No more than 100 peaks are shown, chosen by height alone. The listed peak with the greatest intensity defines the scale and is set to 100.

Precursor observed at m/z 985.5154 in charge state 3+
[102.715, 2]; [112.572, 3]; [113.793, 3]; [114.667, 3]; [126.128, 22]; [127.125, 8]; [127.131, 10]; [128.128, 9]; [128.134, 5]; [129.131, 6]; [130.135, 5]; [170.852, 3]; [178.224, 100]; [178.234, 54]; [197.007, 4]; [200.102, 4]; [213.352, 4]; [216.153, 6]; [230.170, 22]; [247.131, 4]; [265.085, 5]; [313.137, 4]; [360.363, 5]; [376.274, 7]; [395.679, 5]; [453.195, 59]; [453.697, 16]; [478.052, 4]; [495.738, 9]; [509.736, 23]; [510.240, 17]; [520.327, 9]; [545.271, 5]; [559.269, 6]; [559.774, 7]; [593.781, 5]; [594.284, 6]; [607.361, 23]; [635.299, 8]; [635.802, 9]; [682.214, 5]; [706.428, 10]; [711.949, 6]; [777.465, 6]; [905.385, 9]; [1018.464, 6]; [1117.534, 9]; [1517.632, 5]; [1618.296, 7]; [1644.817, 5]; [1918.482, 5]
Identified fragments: y1 (376.274); y3 (520.327); y4 (607.361); y5 (706.428); y6 (777.465); b4^2 (395.679); b5 (905.385); b5^2 (453.195); b6 (1018.464); b6^2 (509.736); b7 (1117.534); b7^2 (559.269); b8-H2O^2 (593.781); whole tag (230.170); tag reporter (126.128); tag reporter (127.125); tag reporter (127.131); tag reporter (128.128); tag reporter (128.134); tag reporter (129.131); tag reporter (130.135); b5^2+i (453.697); b6^2+i (510.240); b7^2+i (559.774); b8-H2O^2+i (594.284)
Rank 1: [TMT6plex]-YEH[Oxidation]DDIVSTVTVLSSGTQAVSGSK[TMT6plex] 0.35
Measured neutral mass: 2953.524 Da

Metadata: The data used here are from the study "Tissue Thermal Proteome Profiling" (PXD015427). Derived from Rattus norvegicus. Thermal proteome profiling is applied to tissues from animals dosed with the histone deacetylase inhibitor panobinostat, and to whole blood, to map proteome-wide thermal stability and organ-specific target and off-target engagement. Samples heated across a temperature range are multiplexed with TMT10 labels, so each run holds several temperature points. Proteins were cut into peptides with trypsin. Spectra from Q Exactive, fragmentation method HCD.